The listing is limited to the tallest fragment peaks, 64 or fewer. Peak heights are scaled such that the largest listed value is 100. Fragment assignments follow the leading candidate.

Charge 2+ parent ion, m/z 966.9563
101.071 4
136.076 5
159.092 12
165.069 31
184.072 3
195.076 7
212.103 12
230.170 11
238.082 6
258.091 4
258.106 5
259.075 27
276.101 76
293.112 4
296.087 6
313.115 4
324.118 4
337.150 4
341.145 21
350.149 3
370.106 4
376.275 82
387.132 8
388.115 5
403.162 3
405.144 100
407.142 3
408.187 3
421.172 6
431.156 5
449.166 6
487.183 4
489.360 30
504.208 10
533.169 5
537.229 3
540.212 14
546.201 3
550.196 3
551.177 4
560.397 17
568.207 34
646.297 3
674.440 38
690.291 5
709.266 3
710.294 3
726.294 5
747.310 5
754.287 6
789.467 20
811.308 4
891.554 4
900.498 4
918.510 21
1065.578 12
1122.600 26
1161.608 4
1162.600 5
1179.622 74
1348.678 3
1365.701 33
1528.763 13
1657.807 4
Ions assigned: 376.275 y_1 +K[+229.1629], 489.360 y_2 +I, 560.397 y_3 +A, 674.440 y_4 +N, 789.467 y_5 +D, 918.510 y_6 +E, 1065.578 y_7 +F, 1122.600 y_8 +G, 1179.622 y_9 +G, 1365.701 y_10 +W, 1528.763 y_11 +Y, 1657.807 y_12 +E, 276.101 b_2 +M[+15.9949]Q, 405.144 b_3 +E, 568.207 b_4 +Y, 754.287 b_5 +W, 811.308 b_6 +G, 900.498 y_6-H2O, 1161.608 y_9-H2O, 1162.600 y_9-NH3, 1348.678 y_10-NH3, 212.103 b_2-CH4SO, 258.091 b_2-H2O, 259.075 b_2-NH3, 341.145 b_3-CH4SO, 387.132 b_3-H2O, 388.115 b_3-NH3, 504.208 b_4-CH4SO, 550.196 b_4-H2O, 551.177 b_4-NH3, 690.291 b_5-CH4SO, 747.310 b_6-CH4SO, 540.212 a_4, 726.294 a_5, 258.106 internal QE, 293.112 internal EY, 350.149 internal YW, 403.162 internal QEY-H2O, 421.172 internal QEY, 449.166 internal GFED, 101.071 imm(Q), 136.076 imm(Y), 159.092 imm(W), 230.170 cleaved tag
Suggested sequence: M[+15.9949]QEYWGGFEDNAIK[+229.1629]
Confidence: 0.99
Modified residues: oxidation on M1 and a TMT 6/10/11-plex tag on K14
Elemental formula: C84[13C]4H126N19[15N]O27S
Monoisotopic mass: 1931.8927 Da
Intensity explained: 88%
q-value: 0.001
Observed mass: 1931.898 Da
Stretches of unproven order: M1-Q2

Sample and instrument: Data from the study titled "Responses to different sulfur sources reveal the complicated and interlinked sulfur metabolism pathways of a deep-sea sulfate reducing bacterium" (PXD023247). Taxon: Oceanidesulfovibrio marinus. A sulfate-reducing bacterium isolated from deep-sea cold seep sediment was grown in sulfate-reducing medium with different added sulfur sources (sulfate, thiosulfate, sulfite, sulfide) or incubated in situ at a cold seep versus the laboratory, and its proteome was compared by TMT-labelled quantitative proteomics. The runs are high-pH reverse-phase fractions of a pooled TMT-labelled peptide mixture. Conditions of this sample: run type: fraction series; strain: CS1; material: cells. The digestion used trypsin. MS instrument: Q Exactive Plus | fragmentation: HCD.